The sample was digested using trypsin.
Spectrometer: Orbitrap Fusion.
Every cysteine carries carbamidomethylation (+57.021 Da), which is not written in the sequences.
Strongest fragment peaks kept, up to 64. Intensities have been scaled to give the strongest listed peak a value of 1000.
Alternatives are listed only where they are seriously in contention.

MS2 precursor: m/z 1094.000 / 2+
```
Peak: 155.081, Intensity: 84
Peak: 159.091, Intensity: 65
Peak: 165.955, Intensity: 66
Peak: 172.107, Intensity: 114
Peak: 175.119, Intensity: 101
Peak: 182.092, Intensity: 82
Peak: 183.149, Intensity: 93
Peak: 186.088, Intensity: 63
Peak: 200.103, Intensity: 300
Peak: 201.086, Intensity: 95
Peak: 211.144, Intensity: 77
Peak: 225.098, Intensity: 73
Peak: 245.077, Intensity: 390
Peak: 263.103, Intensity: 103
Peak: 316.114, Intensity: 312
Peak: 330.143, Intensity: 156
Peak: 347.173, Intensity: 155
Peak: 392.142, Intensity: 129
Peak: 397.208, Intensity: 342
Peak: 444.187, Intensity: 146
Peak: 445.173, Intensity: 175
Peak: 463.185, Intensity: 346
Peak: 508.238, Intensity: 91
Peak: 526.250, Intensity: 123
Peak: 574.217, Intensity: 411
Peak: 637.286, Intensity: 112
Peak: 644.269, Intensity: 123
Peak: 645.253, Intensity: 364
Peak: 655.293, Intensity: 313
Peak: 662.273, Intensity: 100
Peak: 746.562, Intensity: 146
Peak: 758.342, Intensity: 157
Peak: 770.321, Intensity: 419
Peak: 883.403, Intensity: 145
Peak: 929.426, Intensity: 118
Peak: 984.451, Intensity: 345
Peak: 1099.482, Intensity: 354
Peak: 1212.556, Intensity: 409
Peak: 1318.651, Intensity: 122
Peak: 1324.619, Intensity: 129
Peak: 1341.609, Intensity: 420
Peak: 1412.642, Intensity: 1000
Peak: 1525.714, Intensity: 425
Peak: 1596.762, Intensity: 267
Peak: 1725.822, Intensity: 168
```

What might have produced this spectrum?
QAFDEAIAELDTLDEESYK
Confidence in the match: 0.99

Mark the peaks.
- a2, 172.107
- b2-H2O, 182.092
- b2, 200.103
- int. EA, 201.086
- int. DE, 245.077
- int. FD, 263.103
- int. DEA, 316.114
- b3-NH3, 330.143
- b3, 347.173
- int. FDE, 392.142
- y3, 397.208
- b4-H2O, 444.187
- b4-NH3, 445.173
- int. AFDE, 463.185
- y4-H2O, 508.238
- y4, 526.250
- b5-NH3, 574.217
- y5-H2O, 637.286
- b6-H2O, 644.269
- b6-NH3, 645.253
- y5, 655.293
- b6, 662.273
- b7-NH3, 758.342
- y6, 770.321
- y7, 883.403
- y8, 984.451
- y9, 1099.482
- y10, 1212.556
- y11, 1341.609
- y12, 1412.642
- y13, 1525.714
- y14, 1596.762

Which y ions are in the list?
y3, y4, y5, y6, y7, y8, y9, y10, y11, y12, y13 and y14.

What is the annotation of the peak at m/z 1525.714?
At m/z 1525.714 the ion is y13, which denotes the last 13 residues (IAELDTLDEESYK), charge 1+.